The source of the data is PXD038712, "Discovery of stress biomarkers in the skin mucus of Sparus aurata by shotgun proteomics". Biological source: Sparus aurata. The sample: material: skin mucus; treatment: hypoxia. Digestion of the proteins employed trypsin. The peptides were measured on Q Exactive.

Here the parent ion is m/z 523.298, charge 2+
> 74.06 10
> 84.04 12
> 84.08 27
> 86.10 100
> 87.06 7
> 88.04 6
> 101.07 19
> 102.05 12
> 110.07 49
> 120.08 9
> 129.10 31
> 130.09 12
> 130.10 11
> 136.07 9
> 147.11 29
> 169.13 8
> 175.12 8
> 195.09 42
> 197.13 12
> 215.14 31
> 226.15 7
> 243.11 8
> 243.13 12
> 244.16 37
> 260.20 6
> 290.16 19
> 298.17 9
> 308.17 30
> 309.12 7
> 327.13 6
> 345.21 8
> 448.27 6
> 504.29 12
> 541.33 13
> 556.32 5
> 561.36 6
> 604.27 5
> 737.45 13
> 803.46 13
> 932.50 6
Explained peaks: 74.06 is Imm-T, 84.04 is Imm-E-H2O, 84.08 is Imm-K-NH3, 86.10 is Imm-L/I, 87.06 is Imm-N, 101.07 is Imm-Q, 102.05 is Imm-E, 129.10 is y1-H2O, 130.09 is y1-NH3, 147.11 is y1, 215.14 is a2, 243.13 is b2, 260.20 is y2, 345.21 is y6^2+, 448.27 is y4, 561.36 is y5, 803.46 is y7, 932.50 is y8
Best match: LENQLSTLK - 99%
Formula: C45H80N12O16 | Matched intensity: 52% | Backbone bonds with an ion: 7 of 8 | Source protein: Translocated promoter region, nuclear basket protein (TPR, A0A671VJL2) | Protein's organism: Sparus aurata
Probably co-isolated: HGIPVPVTPK, charge 2, m/z 522.82; its peaks: 195.09 is b2, 244.16 is y2, 308.17 is b3, 504.29 is b5, 541.33 is y5, 737.45 is y7